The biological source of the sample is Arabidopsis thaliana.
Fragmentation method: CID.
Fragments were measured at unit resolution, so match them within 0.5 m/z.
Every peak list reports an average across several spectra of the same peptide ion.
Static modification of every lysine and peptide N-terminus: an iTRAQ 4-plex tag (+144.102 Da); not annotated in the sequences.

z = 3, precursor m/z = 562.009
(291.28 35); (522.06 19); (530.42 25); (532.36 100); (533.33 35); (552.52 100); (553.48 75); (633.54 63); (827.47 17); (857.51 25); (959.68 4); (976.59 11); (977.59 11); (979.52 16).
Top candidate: LTKPETGHLQK (90%)
Chemical formula: C67[13C]9H130N19[15N]3O20 | Matched intensity: 51% | Order not shown by the fragments: L1-E5, T6-H8
Labelled peaks:
y(1) 291.28
y(3) 532.36
y(3) 13C 533.33
b(9)++ 633.54
y(6) 827.47
b(5) 857.51